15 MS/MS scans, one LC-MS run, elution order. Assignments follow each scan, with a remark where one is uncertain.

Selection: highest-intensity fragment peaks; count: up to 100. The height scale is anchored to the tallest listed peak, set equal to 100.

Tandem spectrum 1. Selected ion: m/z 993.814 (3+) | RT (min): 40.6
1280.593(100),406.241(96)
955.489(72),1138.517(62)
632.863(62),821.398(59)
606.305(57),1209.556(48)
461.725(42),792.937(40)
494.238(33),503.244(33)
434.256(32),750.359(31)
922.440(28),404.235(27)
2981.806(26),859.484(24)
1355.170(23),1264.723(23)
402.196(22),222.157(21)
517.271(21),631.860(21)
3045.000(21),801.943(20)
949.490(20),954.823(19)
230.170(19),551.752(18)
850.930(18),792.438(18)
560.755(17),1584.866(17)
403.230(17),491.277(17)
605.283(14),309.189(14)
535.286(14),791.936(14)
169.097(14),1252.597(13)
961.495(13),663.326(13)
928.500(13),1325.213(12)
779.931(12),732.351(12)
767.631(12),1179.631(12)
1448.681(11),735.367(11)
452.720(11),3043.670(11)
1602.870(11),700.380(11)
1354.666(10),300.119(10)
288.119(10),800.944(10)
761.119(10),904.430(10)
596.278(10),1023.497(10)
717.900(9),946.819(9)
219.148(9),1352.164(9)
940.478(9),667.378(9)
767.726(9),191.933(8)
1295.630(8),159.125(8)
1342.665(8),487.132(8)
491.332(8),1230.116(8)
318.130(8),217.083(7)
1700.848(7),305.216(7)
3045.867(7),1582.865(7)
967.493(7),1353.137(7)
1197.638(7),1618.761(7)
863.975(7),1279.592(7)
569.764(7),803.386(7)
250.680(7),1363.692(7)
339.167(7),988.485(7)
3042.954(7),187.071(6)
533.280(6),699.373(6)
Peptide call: unidentified

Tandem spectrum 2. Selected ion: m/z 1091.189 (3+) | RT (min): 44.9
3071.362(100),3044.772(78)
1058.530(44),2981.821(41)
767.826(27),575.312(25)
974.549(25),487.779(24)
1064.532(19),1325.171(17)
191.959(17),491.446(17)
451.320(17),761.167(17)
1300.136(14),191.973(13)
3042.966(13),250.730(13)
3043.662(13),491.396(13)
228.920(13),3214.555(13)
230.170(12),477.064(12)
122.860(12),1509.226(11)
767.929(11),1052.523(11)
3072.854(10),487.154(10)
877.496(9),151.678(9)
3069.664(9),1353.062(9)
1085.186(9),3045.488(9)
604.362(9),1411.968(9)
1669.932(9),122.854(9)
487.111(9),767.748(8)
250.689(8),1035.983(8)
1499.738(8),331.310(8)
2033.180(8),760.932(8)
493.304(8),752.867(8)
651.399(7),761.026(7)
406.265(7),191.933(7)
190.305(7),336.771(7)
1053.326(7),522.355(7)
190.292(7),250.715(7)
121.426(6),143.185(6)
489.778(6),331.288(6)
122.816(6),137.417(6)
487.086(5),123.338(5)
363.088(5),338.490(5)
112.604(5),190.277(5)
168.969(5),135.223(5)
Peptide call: [+304.2071]-SNS[+79.9663]PENRVPTQQSEDDQPPEEAK[+304.2071] selected as M+1 (likely, 70%) / [+304.2071]-S[+79.9663]NSPENRVPTQQSEDDQPPEEAK[+304.2071] selected as M+1 (long shot, 15%)
Fragment assignments (best match): [(451.320, "y1"), (487.779, "y6^2+"), (522.355, "y2"), (575.312, "b3-98"), (651.399, "y3"), (877.496, "y5"), (974.549, "y6"), (1035.983, "b16-98^2+"), (1085.186, "prec-17^3+")]

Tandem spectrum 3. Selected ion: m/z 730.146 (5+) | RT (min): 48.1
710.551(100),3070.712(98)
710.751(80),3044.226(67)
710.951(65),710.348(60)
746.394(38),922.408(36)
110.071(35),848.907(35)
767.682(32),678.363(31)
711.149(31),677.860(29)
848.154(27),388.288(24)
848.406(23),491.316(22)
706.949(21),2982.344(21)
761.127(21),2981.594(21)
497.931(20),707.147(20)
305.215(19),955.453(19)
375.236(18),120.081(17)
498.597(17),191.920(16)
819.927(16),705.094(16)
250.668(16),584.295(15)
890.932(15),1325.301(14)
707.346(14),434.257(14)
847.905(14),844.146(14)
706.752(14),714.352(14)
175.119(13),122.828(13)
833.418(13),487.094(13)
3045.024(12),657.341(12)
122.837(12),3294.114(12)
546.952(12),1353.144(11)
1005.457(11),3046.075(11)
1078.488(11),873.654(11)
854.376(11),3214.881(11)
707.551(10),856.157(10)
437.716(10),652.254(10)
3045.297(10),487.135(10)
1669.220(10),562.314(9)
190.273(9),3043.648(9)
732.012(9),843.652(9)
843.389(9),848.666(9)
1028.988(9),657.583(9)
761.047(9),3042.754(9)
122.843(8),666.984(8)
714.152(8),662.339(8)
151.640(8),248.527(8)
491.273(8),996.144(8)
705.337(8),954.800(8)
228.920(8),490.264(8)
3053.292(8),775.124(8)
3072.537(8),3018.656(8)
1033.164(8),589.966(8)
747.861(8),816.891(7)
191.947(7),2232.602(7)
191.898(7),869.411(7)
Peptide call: [+304.2071]-EQS[+79.9663]GGEEK[+304.2071]DDDEFHK[+304.2071]SESEDSIR selected as M+1 (near certain, 99%)
PTMs: a TMTpro tag on the N-terminus, phosphorylation on S3, a TMTpro tag on K8 and a TMTpro tag on K15 | Stretches of unproven order: S3-D11, S16-E19, S21-I22
Fragment assignments: [(110.071, "imm H"), (120.081, "imm F"), (175.119, "y1"), (305.215, "tag ion"), (375.236, "y3"), (434.257, "b1"), (490.264, "y4"), (497.931, "y10^3+"), (546.952, "y11^3+"), (562.314, "b2"), (589.966, "y12^3+"), (677.860, "y9^2+"), (678.363, "y9^2+ iso1"), (710.348, "prec-98^5+"), (710.551, "prec-98^5+ iso1"), (710.751, "prec-98^5+ iso2"), (710.951, "prec-98^5+ iso3"), (746.394, "y10^2+"), (819.927, "y11^2+"), (833.418, "b10-98^2+"), (890.932, "b11-98^2+"), (922.408, "y8"), (955.453, "b12-98^2+"), (1028.988, "b13-98^2+")]

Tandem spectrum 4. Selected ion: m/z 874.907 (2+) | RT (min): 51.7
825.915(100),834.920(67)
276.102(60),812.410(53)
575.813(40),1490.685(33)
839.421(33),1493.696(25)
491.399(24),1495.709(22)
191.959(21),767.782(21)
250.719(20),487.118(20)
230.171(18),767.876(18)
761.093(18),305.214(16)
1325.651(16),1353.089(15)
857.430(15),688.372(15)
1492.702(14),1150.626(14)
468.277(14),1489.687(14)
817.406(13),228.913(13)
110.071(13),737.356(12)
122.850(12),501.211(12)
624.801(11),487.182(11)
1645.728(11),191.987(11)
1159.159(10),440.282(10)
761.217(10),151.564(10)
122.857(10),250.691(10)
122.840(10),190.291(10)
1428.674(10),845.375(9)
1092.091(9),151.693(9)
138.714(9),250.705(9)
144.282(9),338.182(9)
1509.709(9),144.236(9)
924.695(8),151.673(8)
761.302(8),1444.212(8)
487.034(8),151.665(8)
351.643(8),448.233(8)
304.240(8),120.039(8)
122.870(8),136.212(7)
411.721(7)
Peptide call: [+304.2071]-YGATDVRT[+79.9663]PQPC[+57.0215] (toss-up, 40%)
Fragment assignments: [(276.102, "y2"), (305.214, "tag ion"), (440.282, "a1"), (468.277, "b1"), (501.211, "y4"), (575.813, "b8-98^2+"), (624.801, "b8^2+"), (688.372, "b10-98^2+"), (737.356, "b10^2+"), (812.410, "b5"), (825.915, "prec-98^2+"), (839.421, "y7-98"), (1150.626, "b8-98")]

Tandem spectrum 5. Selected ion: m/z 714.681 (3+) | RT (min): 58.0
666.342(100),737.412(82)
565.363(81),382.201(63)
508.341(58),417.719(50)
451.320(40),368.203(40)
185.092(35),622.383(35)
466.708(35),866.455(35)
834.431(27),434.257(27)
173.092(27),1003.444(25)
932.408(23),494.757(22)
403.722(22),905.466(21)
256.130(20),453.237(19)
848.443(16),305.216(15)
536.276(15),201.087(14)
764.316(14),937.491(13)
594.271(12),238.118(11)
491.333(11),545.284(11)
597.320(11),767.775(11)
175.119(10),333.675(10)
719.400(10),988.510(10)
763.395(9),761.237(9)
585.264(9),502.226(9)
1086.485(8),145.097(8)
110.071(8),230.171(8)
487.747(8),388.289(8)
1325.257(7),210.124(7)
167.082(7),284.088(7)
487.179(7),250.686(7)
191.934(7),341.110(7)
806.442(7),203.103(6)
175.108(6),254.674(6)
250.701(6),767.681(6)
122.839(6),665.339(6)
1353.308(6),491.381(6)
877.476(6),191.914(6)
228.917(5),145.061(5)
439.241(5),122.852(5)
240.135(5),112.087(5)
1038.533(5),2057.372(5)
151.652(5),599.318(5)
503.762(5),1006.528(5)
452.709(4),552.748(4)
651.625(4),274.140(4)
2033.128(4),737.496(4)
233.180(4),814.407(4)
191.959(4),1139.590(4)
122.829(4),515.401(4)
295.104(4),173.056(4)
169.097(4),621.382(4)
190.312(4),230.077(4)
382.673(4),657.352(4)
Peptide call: [+304.2071]-EYS[+79.9663]PAATTAEN[+0.9840]GGGK[+304.2071] (very likely, 90%)
PTMs: a TMTpro tag on the N-terminus, phosphorylation on S3, deamidation on N11 and a TMTpro tag on K15 | Stretches of unproven order: P4-A5
Fragment assignments: [(145.061, "internal N[+0.9840]G-28"), (145.097, "internal AT-28"), (169.097, "internal PA"), (173.056, "internal N[+0.9840]G"), (173.092, "internal AT"), (175.108, "internal TT-28"), (185.092, "internal TT-18"), (201.087, "internal AE"), (203.103, "internal TT"), (230.077, "internal N[+0.9840]GG"), (240.135, "internal PAA"), (254.674, "y2^2+"), (256.130, "internal ATT-18"), (274.140, "internal ATT"), (305.216, "tag ion"), (434.257, "b1"), (451.320, "y1"), (508.341, "y2"), (565.363, "y3"), (597.320, "b2"), (622.383, "y4"), (666.342, "b3-98"), (737.412, "y5"), (763.395, "b4-98"), (764.316, "b3"), (834.431, "b5-98"), (848.443, "y6-18"), (866.455, "y6"), (905.466, "b6-98"), (932.408, "b5"), (937.491, "y7"), (1003.444, "b6"), (1038.533, "y8"), (1086.485, "b7-18"), (1139.590, "y9")]

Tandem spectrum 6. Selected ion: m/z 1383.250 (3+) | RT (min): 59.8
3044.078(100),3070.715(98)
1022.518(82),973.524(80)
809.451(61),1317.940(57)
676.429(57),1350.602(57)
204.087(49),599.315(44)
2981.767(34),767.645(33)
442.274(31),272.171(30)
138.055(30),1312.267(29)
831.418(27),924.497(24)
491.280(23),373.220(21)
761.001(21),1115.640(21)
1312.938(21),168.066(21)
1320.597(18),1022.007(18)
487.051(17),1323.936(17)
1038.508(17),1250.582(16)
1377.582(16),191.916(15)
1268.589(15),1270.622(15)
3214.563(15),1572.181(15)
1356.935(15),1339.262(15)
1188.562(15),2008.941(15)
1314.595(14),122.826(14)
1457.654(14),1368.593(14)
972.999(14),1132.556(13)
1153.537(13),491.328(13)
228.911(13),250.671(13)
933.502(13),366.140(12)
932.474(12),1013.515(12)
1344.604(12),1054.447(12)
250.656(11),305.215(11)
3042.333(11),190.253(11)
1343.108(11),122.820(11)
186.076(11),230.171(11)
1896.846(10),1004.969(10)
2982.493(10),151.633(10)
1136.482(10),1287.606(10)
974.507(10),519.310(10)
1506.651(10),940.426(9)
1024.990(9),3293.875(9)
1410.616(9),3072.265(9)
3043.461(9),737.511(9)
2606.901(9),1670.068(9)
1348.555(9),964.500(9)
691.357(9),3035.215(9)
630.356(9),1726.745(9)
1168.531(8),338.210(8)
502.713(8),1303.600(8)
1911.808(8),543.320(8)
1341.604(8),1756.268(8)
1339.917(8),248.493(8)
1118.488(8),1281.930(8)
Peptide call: [+304.2071]-HTSSSGAAEGASC[+57.0215]SERPAGSLAC[+57.0215]PS[+79.9663]PN[+0.9840]C[+57.0215]S[+79.9663]PLPETPR (very likely, 90%)
PTMs: a TMTpro tag on the N-terminus, carbamidomethylation on C13, carbamidomethylation on C23, phosphorylation on S25, deamidation on N27, carbamidomethylation on C28 and phosphorylation on S29 | Stretches of unproven order: S4-A7, A8-E9, G10-R16, P17-A22, P24-S25, P26-N27, C28-S29, P30-L31, P32-E33, P35-R36
Fragment assignments: [(272.171, "y2"), (305.215, "tag ion"), (373.220, "y3"), (442.274, "b1"), (543.320, "b2"), (599.315, "y5"), (630.356, "b3"), (809.451, "y7"), (932.474, "b7"), (940.426, "b16^2+"), (1038.508, "y9-98"), (1132.556, "b9"), (1136.482, "y9"), (1153.537, "y10-98"), (1188.562, "b22^2+"), (1250.582, "y11-98"), (1268.589, "b23^2+"), (1348.555, "y11"), (1350.602, "prec-98^3+"), (1377.582, "prec-17^3+"), (1457.654, "b27-98^2+"), (1506.651, "b27^2+")]

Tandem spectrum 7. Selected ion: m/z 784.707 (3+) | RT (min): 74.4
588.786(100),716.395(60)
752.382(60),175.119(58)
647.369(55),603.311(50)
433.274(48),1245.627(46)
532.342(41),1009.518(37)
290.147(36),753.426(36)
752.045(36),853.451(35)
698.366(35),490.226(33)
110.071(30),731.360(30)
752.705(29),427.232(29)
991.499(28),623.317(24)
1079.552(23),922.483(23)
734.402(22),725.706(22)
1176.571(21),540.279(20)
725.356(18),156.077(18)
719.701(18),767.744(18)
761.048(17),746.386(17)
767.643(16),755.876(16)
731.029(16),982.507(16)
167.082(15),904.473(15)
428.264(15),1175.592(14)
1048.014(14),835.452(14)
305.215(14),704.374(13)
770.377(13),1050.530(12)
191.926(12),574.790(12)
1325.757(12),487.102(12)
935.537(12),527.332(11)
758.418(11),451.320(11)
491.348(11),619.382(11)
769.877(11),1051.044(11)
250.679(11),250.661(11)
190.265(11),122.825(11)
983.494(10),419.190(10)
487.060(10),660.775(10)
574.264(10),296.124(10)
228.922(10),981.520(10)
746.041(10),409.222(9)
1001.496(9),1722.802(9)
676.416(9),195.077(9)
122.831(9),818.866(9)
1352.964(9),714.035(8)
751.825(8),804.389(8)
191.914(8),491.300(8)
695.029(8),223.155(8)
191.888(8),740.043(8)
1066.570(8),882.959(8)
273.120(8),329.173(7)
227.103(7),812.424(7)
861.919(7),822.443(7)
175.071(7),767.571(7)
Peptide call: [+304.2071]-QVN[+0.9840]S[+79.9663]TSSPSPEHLLAEDR (very likely, 90%)
PTMs: a TMTpro tag on the N-terminus, deamidation on N3 and phosphorylation on S4 | Stretches of unproven order: T5-S9, P10-E11
Fragment assignments: [(110.071, "imm H"), (175.071, "internal SS"), (175.119, "y1"), (227.103, "internal PE"), (273.120, "y2-17"), (290.147, "y2"), (305.215, "tag ion"), (419.190, "y3"), (427.232, "y7^2+"), (433.274, "b1"), (490.226, "y4"), (532.342, "b2"), (540.279, "y9^2+"), (574.790, "y10-18^2+"), (603.311, "y5"), (623.317, "y11-18^2+"), (647.369, "b3"), (716.395, "y6"), (752.045, "prec-98^3+"), (752.382, "prec-98^3+ iso1"), (769.877, "y14^2+"), (770.377, "y14^2+ iso1"), (804.389, "y15-98^2+"), (818.866, "b12^2+"), (835.452, "y7-18"), (853.451, "y7"), (882.959, "b14-98^2+"), (904.473, "b6-98"), (991.499, "b7-98"), (1079.552, "y9"), (1175.592, "b9-98"), (1245.627, "y11-18"), (1722.802, "y16-98")]

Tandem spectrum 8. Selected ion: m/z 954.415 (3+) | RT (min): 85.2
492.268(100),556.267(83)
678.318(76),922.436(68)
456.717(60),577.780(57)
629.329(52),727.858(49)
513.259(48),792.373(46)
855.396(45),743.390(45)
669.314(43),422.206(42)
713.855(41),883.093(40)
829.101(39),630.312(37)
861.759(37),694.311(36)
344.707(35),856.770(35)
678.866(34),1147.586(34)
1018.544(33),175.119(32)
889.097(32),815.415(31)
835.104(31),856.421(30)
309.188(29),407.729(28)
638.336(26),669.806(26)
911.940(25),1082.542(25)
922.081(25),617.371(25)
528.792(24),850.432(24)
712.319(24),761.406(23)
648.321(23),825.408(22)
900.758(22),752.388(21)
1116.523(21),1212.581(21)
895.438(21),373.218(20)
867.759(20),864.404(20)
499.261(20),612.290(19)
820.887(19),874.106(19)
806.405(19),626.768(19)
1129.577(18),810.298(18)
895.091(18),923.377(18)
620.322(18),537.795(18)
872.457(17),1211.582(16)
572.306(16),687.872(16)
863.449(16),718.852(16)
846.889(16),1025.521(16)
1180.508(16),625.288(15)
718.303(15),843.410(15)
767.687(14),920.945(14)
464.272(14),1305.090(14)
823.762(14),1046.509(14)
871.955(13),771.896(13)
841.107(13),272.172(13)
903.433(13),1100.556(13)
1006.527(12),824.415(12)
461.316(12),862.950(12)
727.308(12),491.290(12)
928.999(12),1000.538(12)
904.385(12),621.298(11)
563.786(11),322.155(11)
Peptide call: unidentified

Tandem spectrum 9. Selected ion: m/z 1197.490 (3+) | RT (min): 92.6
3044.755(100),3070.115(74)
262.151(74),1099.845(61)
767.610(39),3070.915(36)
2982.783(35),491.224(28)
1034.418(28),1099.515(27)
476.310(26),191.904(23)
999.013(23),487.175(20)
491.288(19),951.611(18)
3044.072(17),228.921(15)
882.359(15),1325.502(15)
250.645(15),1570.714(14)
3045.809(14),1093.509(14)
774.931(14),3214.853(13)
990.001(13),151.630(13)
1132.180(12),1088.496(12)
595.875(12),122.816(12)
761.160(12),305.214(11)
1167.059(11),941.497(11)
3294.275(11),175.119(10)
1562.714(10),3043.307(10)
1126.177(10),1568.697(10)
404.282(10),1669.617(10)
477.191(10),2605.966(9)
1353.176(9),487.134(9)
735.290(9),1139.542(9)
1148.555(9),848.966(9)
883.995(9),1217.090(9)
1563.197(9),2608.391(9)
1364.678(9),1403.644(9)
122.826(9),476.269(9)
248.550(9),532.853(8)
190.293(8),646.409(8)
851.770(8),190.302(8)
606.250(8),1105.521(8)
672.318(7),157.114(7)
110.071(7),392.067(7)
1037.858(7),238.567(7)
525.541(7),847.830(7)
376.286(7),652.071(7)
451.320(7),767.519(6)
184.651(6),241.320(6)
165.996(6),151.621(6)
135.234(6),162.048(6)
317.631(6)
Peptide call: [+304.2071]-VK[+304.2071]DIGS[+79.9663]ENDFADDEHS[+79.9663]T[+79.9663]FEDNDSR (very likely, 95%)
PTMs: a TMTpro tag on the N-terminus, a TMTpro tag on K2, phosphorylation on S6, phosphorylation on S16 and phosphorylation on T17 | Stretches of unproven order: K2-D3, G5-T17, N21-D22
Fragment assignments: [(110.071, "imm H"), (175.119, "y1"), (262.151, "y2"), (305.214, "tag ion"), (376.286, "a1"), (404.282, "b1"), (476.310, "b3^2+"), (491.224, "y4"), (532.853, "b4^2+"), (595.875, "b6-98^2+"), (606.250, "y5"), (735.290, "y6"), (774.931, "b9-98^2+"), (882.359, "y7"), (883.995, "b11-98^2+"), (941.497, "b12-98^2+"), (951.611, "b3"), (999.013, "b13-98^2+")]

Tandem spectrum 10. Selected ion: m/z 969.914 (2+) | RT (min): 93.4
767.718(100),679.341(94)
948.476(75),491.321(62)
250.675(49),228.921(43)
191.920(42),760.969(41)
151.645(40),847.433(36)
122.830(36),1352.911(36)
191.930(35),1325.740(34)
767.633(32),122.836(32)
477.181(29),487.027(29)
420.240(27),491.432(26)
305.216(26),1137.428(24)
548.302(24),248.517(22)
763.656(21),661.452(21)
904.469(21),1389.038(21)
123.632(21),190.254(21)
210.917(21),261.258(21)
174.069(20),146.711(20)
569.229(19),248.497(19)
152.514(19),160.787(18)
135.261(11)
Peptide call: [+304.2071]-DQMPATPSS[+79.9663]PM[+15.9949]YVD (toss-up, 50%)
Fragment assignments: [(305.216, "tag ion"), (420.240, "b1"), (548.302, "b2"), (679.341, "b3"), (847.433, "b5"), (948.476, "b6")]

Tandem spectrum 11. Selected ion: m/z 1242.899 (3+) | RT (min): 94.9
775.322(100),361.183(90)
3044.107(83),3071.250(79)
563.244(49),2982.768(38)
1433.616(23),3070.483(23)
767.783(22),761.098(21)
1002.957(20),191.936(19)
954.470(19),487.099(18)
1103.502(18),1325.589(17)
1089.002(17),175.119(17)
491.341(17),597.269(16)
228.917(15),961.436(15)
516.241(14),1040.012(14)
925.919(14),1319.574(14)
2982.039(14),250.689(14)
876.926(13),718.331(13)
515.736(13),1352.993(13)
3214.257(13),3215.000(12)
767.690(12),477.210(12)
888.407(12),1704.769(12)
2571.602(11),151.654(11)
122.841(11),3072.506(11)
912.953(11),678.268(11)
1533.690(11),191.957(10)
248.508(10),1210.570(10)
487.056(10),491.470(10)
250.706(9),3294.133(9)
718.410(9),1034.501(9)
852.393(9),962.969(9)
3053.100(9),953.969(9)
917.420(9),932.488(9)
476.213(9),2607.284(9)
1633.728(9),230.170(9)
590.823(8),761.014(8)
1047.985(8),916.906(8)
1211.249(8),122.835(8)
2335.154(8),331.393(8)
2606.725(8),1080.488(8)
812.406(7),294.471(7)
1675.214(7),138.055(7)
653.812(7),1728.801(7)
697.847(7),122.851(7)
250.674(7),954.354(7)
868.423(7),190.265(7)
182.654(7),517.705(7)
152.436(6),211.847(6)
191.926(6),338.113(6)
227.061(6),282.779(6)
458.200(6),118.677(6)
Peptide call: [+304.2071]-T[+79.9663]RSWDYIEGQTEATATVNSESQIPDSN[+0.9840]GER (very likely, 90%)
PTMs: a TMTpro tag on the N-terminus, phosphorylation on T1 and deamidation on N27 | Stretches of unproven order: T1-D5, G9-E12, T16-V17, S19-E20, S21-Q22, G28-E29
Fragment assignments: [(175.119, "y1"), (361.183, "y3"), (458.200, "y4-18"), (476.213, "y4"), (515.736, "b5^2+"), (516.241, "b5^2+ iso1"), (563.244, "y5"), (597.269, "b6^2+"), (653.812, "b7^2+"), (678.268, "y6"), (718.331, "b8^2+"), (775.322, "y7"), (812.406, "b11-98^2+"), (852.393, "b11-18^2+"), (876.926, "b12-98^2+"), (888.407, "y8"), (916.906, "b12-18^2+"), (925.919, "b12^2+"), (932.488, "b5-98"), (961.436, "b13^2+"), (962.969, "b14-98^2+"), (1002.957, "b14-18^2+"), (1089.002, "b16-18^2+"), (1103.502, "y10"), (1319.574, "y12"), (1433.616, "y13"), (1633.728, "y15"), (1704.769, "y16")]

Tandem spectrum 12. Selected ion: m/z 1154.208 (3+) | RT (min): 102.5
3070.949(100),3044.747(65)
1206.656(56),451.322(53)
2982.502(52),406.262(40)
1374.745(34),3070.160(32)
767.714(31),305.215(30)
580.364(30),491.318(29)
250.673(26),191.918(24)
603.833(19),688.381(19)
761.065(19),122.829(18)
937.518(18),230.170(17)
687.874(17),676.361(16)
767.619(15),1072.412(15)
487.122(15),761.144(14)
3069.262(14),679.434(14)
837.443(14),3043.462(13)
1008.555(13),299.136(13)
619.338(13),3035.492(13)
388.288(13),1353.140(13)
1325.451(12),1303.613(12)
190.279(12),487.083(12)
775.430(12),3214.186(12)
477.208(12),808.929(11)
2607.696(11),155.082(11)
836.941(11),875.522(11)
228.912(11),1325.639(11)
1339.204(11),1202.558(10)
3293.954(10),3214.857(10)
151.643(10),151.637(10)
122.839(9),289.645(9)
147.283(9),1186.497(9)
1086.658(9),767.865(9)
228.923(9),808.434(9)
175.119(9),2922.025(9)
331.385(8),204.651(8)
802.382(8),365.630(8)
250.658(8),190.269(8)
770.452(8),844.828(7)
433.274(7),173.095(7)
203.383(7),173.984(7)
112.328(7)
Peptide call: [+304.2071]-TPDS[+79.9663]N[+0.9840]GDLDTGSELGPGSPAPTAEEVEK[+304.2071] selected as M+1 (very likely, 90%)
PTMs: a TMTpro tag on the N-terminus, phosphorylation on S4, deamidation on N5 and a TMTpro tag on K28 | Stretches of unproven order: P2-D7, L8-L14, P16-S18, P19-A20, P21-T22
Fragment assignments: [(299.136, "internal GPGS"), (305.215, "tag ion"), (406.262, "b1"), (451.322, "y1"), (580.364, "y2"), (603.833, "y8^2+"), (679.434, "y3"), (687.874, "y10^2+"), (688.381, "y10^2+ iso1"), (802.382, "b5-98"), (808.434, "y13^2+"), (808.929, "y13^2+ iso1"), (836.941, "y14^2+"), (837.443, "y14^2+ iso1"), (937.518, "y5"), (1008.555, "y6"), (1072.412, "b7"), (1202.558, "b9-98"), (1206.656, "y8"), (1303.613, "b10-98"), (1374.745, "y10")]

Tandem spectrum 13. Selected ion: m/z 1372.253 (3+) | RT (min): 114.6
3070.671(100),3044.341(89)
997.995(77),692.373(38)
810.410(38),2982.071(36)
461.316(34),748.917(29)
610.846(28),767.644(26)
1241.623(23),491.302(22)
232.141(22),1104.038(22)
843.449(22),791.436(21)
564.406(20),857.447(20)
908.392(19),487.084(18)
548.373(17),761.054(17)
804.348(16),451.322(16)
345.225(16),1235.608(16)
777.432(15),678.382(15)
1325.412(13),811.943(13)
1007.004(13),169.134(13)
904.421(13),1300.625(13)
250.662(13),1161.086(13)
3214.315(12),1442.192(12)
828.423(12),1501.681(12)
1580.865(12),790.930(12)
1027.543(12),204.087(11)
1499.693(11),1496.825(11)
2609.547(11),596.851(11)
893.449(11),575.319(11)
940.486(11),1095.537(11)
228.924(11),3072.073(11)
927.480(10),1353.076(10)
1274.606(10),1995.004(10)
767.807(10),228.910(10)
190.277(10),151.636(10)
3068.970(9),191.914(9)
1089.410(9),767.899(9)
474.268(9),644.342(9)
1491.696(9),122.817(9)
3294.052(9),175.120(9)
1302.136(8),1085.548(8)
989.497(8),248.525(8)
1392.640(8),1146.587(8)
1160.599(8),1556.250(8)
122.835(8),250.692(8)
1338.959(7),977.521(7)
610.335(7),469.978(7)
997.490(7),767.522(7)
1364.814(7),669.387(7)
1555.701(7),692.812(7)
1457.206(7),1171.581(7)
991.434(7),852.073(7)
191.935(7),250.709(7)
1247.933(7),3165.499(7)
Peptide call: [+304.2071]-RPPGVHNSAYIGC[+57.0215]PS[+79.9663]DPDLPADVQT[+79.9663]PS[+79.9663]S[+79.9663]TELGR (likely, 80%) / [+304.2071]-RPPGVHNSAYIGC[+57.0215]PS[+79.9663]DPDLPADVQT[+79.9663]PS[+79.9663]ST[+79.9663]ELGR (long shot, 20%)
Fragment assignments (best match): [(175.120, "y1"), (232.141, "y2"), (345.225, "y3"), (461.316, "b1"), (474.268, "y4"), (575.319, "y5"), (610.846, "b9^2+"), (644.342, "y6-98"), (692.373, "b10^2+"), (748.917, "b11^2+"), (777.432, "b12^2+"), (857.447, "b13^2+"), (908.392, "y8-98"), (940.486, "b15-98^2+"), (997.995, "b16-98^2+"), (1089.410, "y9-98"), (1104.038, "b18-98^2+"), (1302.136, "b22-98^2+"), (1496.825, "b11"), (1995.004, "b16-98")]

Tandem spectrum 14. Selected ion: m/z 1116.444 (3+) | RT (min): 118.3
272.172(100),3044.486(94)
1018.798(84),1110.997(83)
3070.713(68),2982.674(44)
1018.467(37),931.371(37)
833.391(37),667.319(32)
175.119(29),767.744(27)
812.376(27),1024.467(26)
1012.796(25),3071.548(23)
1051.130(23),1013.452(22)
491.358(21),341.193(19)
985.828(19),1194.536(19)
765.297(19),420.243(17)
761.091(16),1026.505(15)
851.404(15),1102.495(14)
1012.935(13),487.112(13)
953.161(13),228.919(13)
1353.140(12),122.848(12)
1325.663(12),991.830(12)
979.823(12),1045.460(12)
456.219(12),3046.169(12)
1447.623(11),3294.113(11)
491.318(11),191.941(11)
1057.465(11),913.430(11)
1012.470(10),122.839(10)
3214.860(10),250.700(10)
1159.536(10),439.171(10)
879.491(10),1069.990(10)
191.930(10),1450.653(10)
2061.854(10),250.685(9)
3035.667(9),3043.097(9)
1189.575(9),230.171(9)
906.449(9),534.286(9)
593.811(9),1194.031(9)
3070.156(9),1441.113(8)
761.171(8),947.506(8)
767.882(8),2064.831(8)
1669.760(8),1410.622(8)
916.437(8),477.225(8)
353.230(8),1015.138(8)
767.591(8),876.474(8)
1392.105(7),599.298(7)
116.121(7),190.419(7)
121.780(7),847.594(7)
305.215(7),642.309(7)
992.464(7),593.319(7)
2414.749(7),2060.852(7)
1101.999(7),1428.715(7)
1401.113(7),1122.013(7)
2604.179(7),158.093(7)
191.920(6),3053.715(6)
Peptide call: [+304.2071]-DNYDTIYTGC[+57.0215]DMDRLT[+79.9663]PS[+79.9663]PNDS[+79.9663]PR (near certain, 98%)
PTMs: a TMTpro tag on the N-terminus, carbamidomethylation on C10, phosphorylation on T16, phosphorylation on S18 and phosphorylation on S22 | Stretches of unproven order: Y3-D4, T8-R14, L15-S18, P19-D21
Fragment assignments: [(158.093, "y1-17"), (175.119, "y1"), (272.172, "y2"), (305.215, "tag ion"), (341.193, "y3-98"), (420.243, "b1"), (439.171, "y3"), (456.219, "y4-98"), (534.286, "b2"), (667.319, "y6-98"), (765.297, "y6"), (812.376, "b4"), (913.430, "b5"), (931.371, "y8-98"), (991.830, "y15-18^2+"), (1012.935, "b14^2+"), (1026.505, "b6"), (1110.997, "b16-98^2+"), (1159.536, "b17-98^2+"), (1189.575, "b7")]

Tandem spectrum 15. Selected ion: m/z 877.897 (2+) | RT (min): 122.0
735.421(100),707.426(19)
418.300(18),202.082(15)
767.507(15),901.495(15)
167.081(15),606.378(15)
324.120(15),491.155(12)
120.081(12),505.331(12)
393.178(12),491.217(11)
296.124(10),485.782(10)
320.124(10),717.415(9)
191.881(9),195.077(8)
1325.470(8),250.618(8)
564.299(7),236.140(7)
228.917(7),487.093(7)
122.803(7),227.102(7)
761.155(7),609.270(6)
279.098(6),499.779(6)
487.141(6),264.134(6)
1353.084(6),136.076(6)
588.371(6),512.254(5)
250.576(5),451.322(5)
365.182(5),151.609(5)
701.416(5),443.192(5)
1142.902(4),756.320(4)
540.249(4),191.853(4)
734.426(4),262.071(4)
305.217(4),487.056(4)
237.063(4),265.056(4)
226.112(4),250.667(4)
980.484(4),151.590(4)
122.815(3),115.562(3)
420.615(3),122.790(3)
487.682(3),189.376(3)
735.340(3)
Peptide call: [+304.2071]-LSTEPS[+79.9663]PEFSNY (near certain, 99%)
PTMs: a TMTpro tag on the N-terminus and phosphorylation on S6 | Stretches of unproven order: P5-S6, P7-S10, N11-Y12
Fragment assignments: [(120.081, "imm F"), (136.076, "imm Y"), (279.098, "y2-17"), (296.124, "y2"), (305.217, "tag ion"), (418.300, "b1"), (491.155, "internal EPS[+79.9663]P"), (505.331, "b2"), (588.371, "b3-18"), (606.378, "b3"), (707.426, "a4"), (717.415, "b4-18"), (735.421, "b4"), (756.320, "y6"), (901.495, "b6-98")]

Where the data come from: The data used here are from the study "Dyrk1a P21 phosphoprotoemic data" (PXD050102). The sample is from Mus musculus. Sample details: material: whole brain; time: postnatal day 21; extract: phosphopeptide immunoaffinity enrichment. Protease used: trypsin. Recorded with HCD fragmentation (instrument: Orbitrap Fusion).